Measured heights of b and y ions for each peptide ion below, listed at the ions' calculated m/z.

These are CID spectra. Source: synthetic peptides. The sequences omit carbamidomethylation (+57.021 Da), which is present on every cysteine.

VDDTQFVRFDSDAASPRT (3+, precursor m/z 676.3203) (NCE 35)
215.10 73 b2+
266.15 13 y5++
276.17 29 y2+
330.13 107 b3+
359.18 36 y7++
373.22 199 y3+
402.70 51 y8++
431.18 128 b4+
460.21 455 y9++
460.25 455 y4+
481.24 153 b8++
531.29 613 y5+
533.74 193 y10++
554.77 170 b9++
559.24 263 b5+
602.33 713 y6+
611.79 689 y11++
612.29 999 b10++
655.80 927 b11++
661.33 903 y12++
706.30 174 b6+
713.32 399 b12++
717.35 337 y7+
734.86 547 y13++
748.84 352 b13++
784.35 451 b14++
798.89 241 y14++
804.38 385 y8+
805.37 425 b7+
827.87 269 b15++
849.42 484 y15++
876.40 86 b16++
906.93 970 y16++
919.41 159 y9+
954.45 361 b17++
961.47 391 b8+
964.44 423 y17++
1066.48 118 y10+
1108.54 66 b9+
1222.58 17 y11+
1223.57 62 b10+
1310.60 16 b11+
1425.63 5 b12+
1468.72 6 y13+
1496.67 6 b13+
1567.70 3 b14+
1654.73 1 b15+

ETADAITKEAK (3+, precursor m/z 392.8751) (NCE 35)
147.11 3 y1+
174.10 1 y3++
218.15 33 y2+
231.10 3 b2+
238.15 84 y4++
288.67 70 y5++
302.13 1 b3+
345.21 320 y6++
347.19 33 y3+
380.73 999 y7++
417.16 2 b4+
438.25 473 y8++
473.76 427 y9++
480.24 14 b9++
488.20 5 b5+
524.29 15 y10++
576.34 1 y5+
601.28 2 b6+
689.42 1 y6+
702.33 1 b7+
830.43 1 b8+

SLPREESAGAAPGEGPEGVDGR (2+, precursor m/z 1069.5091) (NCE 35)
298.18 7 b3+
347.17 30 y3+
446.24 17 y4+
454.28 55 b4+
503.26 347 y5+
583.32 113 b5+
606.29 24 y13++
612.30 14 b13++
632.30 22 y6+
634.80 12 y14++
670.32 22 y15++
676.83 33 b14++
705.34 55 b15++
712.36 232 b6+
729.35 172 y7+
778.35 17 y17++
786.37 929 y8+
799.39 73 b7+
818.38 26 b17++
842.87 49 y18++
846.89 53 b18++
870.43 110 b8+
896.43 60 b19++
915.42 69 y9+
920.92 39 y19++
927.45 147 b9+
969.45 246 y20++
972.44 72 y10+
982.45 45 b21++
998.49 348 b10+
1140.53 111 y12+
1166.58 35 b12+
1211.57 105 y13+
1223.60 100 b13+
1268.59 184 y14+
1339.62 56 y15+
1352.64 933 b14+
1409.67 138 b15+
1426.66 262 y16+
1506.72 16 b16+
1555.70 37 y17+
1635.76 360 b17+
1684.74 51 y18+
1692.78 10 b18+
1791.85 51 b19+
1906.88 999 b20+
1963.90 53 b21+

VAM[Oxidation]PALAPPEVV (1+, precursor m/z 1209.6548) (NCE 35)
443.25 23 y4+
486.24 2 b5+
540.30 999 y5+
599.32 25 b6+
611.34 115 y6+
670.36 184 b7+
724.42 33 y7+
767.41 27 b8+
795.46 1 y8+
864.46 2 b9+
892.51 167 y9+
993.51 47 b10+
1039.55 48 y10+
1092.58 362 b11+
1110.59 2 y11+

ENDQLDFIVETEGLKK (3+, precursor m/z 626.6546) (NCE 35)
223.16 1 y4++
244.09 50 b2+
275.21 4 y2+
287.68 2 y5++
338.21 14 y6++
359.12 16 b3+
388.29 2 y3+
402.73 52 y7++
445.31 15 y4+
452.26 214 y8++
487.18 4 b4+
508.80 103 y9++
574.36 13 y5+
582.34 597 y10++
600.26 23 b5+
639.85 781 y11++
675.40 17 y6+
696.39 999 y12++
715.29 4 b6+
760.42 430 y13++
804.45 18 y7+
817.94 623 y14++
866.43 7 b15++
874.96 24 y15++
903.51 24 y8+
975.44 2 b8+
1016.60 4 y9+
1074.51 1 b9+
1163.67 2 y10+
1203.55 1 b10+
1278.69 1 y11+
1304.60 1 b11+
1391.78 1 y12+
1490.66 1 b13+
1603.75 1 b14+

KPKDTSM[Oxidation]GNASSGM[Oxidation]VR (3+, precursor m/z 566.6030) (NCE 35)
175.12 37 y1+
177.63 5 b3++
211.12 9 y3++
226.15 87 b2+
235.14 16 b4++
274.19 39 y2+
283.14 23 y5++
326.66 34 y6++
329.18 11 b6++
354.25 41 b3+
362.18 53 y7++
402.70 44 b7++
419.20 23 y8++
421.22 38 y3+
431.21 89 b8++
447.71 111 y9++
469.28 66 b4+
478.24 345 y4+
488.23 265 b9++
521.23 130 y10++
523.75 831 b10++
565.28 7 y5+
567.27 2 b11++
570.32 14 b5+
610.78 136 b12++
615.27 30 y12++
639.29 68 b13++
652.31 999 y6+
657.36 37 b6+
712.81 60 b14++
723.35 368 y7+
736.83 268 y14++
762.35 135 b15++
785.35 551 y15++
804.39 85 b7+
837.39 34 y8+
861.41 53 b8+
894.41 70 y9+
975.46 26 b9+
1046.49 10 b10+
1128.48 2 y11+
1220.56 4 b12+

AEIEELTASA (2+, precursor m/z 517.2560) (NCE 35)
177.09 136 y2+
201.09 403 b2+
248.12 45 y3+
314.17 278 b3+
349.17 579 y4+
443.21 108 b4+
462.26 210 y5+
572.26 195 b5+
591.30 86 y6+
685.34 999 b6+
720.34 64 y7+
786.39 122 b7+
833.43 52 y8+
857.43 108 b8+
944.46 46 b9+

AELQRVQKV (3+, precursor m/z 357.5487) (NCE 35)
118.09 32 y1+
201.09 174 b2+
237.16 1 y4++
246.18 22 y2+
299.67 80 b5++
314.17 54 b3+
315.21 35 y5++
374.24 8 y3+
379.24 112 y6++
413.23 10 b7++
435.78 999 y7++
442.23 3 b4+
473.31 8 y4+
477.28 82 b8++
500.30 88 y8++
598.33 30 b5+
629.41 1 y5+
697.40 4 b6+